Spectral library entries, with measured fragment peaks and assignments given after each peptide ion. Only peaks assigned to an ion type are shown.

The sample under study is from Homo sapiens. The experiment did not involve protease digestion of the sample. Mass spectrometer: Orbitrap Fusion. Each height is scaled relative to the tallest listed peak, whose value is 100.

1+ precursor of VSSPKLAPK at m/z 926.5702
(147.113,2) y1 | (157.097,2) int. SP-CO | (169.097,3) int. AP | (185.092,4) int. SP | (226.156,74) y2-H2O |
(244.166,14) y2 | (295.177,9) int. SPK-H2O | (297.193,5) y3-H2O | (313.188,19) int. SPK | (313.223,5) int. KLA |
(315.203,8) y3 | (339.240,11) int. PKL | (353.182,2) b4-H2O | (371.193,2) b4 | (400.220,2) int. SSPK |
(410.277,42) y4-H2O | (426.272,8) int. SPKL | (428.287,13) y4 | (481.278,3) b5-H2O | (499.289,12) b5 |
(594.363,62) b6-H2O | (612.373,57) b6 | (653.437,27) y6 | (655.416,26) a7 | (665.399,14) b7-H2O |
(683.410,100) b7 | (740.468,8) y7 | (780.466,2) b8 | (827.501,5) y8 | (908.555,6) precursor-H2O
Chance of being right: 99%

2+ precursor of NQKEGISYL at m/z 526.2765
(101.071,2) imm(Q) | (102.055,2) imm(E) | (132.102,18) y1 | (136.076,100) imm(Y) | (226.083,10) b2-NH3 |
(243.109,5) b2 | (295.166,21) y2 | (371.204,3) b3 | (500.246,4) b4 | (540.248,3) b5-NH3 |
(739.375,4) b7-H2O | (757.386,5) b7 | (809.443,17) y7
Chance of being right: 99%

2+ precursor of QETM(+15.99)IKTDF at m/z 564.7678
(101.071,12) a1 | (120.081,60) imm(F) | (166.087,100) y1 | (189.088,9) int. TD-CO | (217.082,26) int. TD |
(230.114,17) a2 | (240.099,20) b2-H2O | (241.082,8) b2-NH3 | (242.187,18) int. IK | (249.090,14) int. TM(+15.99) |
(258.109,14) b2 | (263.102,11) y2-H2O | (281.113,15) y2 | (341.146,9) b3-H2O | (342.131,11) b3-NH3 |
(345.177,20) int. KTD | (382.162,12) y3 | (415.708,9) b7-H2O^2 | (473.226,13) b8-H2O^2 | (482.229,17) b8^2 |
(488.183,26) b4-H2O | (489.164,25) b4-NH3 | (492.245,20) y4-H2O | (510.258,100) y4 | (555.765,36) precursor-H2O^2 |
(601.267,17) b5-H2O | (623.340,51) y5 | (729.364,13) b6-H2O | (770.375,11) y6 | (946.416,21) b8-NH3
Chance of being right: 99%

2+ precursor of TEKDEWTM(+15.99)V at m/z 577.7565
(118.086,16) y1 | (159.092,66) imm(W) | (201.124,77) y2-CH4SO | (203.103,100) a2 | (231.098,49) b2 |
(265.121,77) y2 | (302.171,12) y3-CH4SO | (366.169,29) y3 | (373.172,14) int. EKD | (431.157,25) int. DEW |
(436.694,11) b7-H2O^2 | (456.210,28) b4-H2O | (474.219,42) b4 | (532.207,18) int. DEWT | (545.756,23) precursor-CH4SO^2 |
(559.252,24) int. KDEW | (585.252,19) b5-H2O | (603.261,52) b5 | (732.321,32) y6-CH4SO | (761.345,53) a6 |
(771.328,19) b6-H2O | (789.340,54) b6 | (860.416,48) y7-CH4SO | (872.379,90) b7-H2O | (890.388,42) b7 |
(924.417,35) y7 | (973.427,17) b8-CH4SO
Chance of being right: 99%

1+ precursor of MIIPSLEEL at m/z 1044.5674
(217.137,52) a2 | (243.134,42) y2-H2O | (245.132,57) b2 | (261.144,9) y2 | (280.166,76) int. IPS-H2O |
(298.177,53) int. IPS | (312.156,3) int. SLE-H2O | (330.167,15) int. SLE | (358.216,10) b3 | (372.177,34) y3-H2O |
(390.188,8) y3 | (411.260,4) int. IIPS | (427.219,100) int. PSLE | (459.209,15) int. SLEE | (485.262,4) y4-H2O |
(503.272,5) y4 | (524.291,10) b5-H2O | (542.301,6) b5 | (556.262,73) int. PSLEE | (572.293,4) y5-H2O |
(590.303,4) y5 | (669.347,24) y6-H2O | (687.358,97) y6 | (800.446,13) y7
Chance of being right: 99%

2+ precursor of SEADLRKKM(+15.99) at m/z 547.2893
(102.055,2) imm(E) | (166.053,12) y1 | (189.087,39) a2 | (217.083,37) b2 | (288.120,5) b3 |
(294.150,4) y2 | (314.220,9) y5-CH4SO^2 | (346.219,13) y5^2 | (398.288,5) int. LRK | (403.732,4) y6^2 |
(456.256,5) b8-NH3^2 | (464.764,18) b8^2 | (471.772,5) y8-CH4SO^2 | (503.772,10) y8^2 | (526.384,10) int. LRKK |
(538.283,4) precursor-H2O^2 | (578.346,4) y4 | (627.430,18) y5-CH4SO | (672.333,5) b6 | (691.434,26) y5 |
(742.459,16) y6-CH4SO | (800.431,15) b7 | (806.459,8) y6 | (813.494,32) y7-CH4SO | (859.482,6) y7-H2O |
(877.497,78) y7 | (928.521,14) b8 | (1093.570,100) precursor
Chance of being right: 99%